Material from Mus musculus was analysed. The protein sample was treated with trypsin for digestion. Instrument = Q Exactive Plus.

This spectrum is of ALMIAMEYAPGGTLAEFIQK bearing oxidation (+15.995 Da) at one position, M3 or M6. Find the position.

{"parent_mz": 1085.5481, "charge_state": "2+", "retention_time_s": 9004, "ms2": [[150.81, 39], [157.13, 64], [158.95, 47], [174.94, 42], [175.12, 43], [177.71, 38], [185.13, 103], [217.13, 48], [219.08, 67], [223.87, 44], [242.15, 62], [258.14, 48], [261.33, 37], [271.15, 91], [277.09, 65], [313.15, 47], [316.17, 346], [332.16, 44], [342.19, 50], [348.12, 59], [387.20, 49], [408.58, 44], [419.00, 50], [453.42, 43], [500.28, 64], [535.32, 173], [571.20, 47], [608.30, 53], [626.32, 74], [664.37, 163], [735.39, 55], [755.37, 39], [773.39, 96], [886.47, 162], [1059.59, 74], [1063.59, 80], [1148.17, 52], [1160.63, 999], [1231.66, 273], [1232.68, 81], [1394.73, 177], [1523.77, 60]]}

The peptide is ALMIAM[+15.9949]EYAPGGTLAEFIQK, with the modification on M6. Fits M6, not M3: b3 at 316.17 and b5 at 500.28.

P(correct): 95%
What each peak is: 1160.63 [y11], 316.17 [b3], 1231.66 [y12], 1394.73 [y13], 535.32 [y4], 664.37 [y5], 185.13 [b2], 1063.59 [y10], 219.08 [int AM[+15.9949]], 277.09 [int M[+15.9949]E], 157.13 [a2], 500.28 [b5], 242.15 [int IQ], 1523.77 [y14], 348.12 [int AM[+15.9949]E], 735.39 [y6], 258.14 [y2-NH3], 313.15 [int PGGT], 332.16 [int IAM[+15.9949]]